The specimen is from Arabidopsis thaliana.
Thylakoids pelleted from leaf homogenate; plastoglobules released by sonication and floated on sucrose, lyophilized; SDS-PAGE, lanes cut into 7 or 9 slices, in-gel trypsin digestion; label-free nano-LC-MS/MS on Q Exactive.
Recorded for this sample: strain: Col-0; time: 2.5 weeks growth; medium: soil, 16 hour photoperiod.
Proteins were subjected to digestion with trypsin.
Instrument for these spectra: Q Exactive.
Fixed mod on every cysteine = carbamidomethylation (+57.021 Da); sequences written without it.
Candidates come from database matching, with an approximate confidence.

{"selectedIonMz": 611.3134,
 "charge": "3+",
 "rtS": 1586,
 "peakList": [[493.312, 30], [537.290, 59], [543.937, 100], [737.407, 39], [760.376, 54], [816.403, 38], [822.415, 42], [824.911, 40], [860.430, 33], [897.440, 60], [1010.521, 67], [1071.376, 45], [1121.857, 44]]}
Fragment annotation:
- y4, 537.290
- y6 +SI, 737.407
- y7 +C, 897.440
- y8 +I, 1010.521
- y13²⁺, 760.376
- b8, 822.415
What it could be:
1) LAQDGHTVICSIHQPR (high)
Elemental formula: C77H126N26O24S; Theoretical neutral mass: 1830.9159 Da; Precursor error: +1.3 ppm; Intensity explained: 49%; Bond coverage: 5 of 15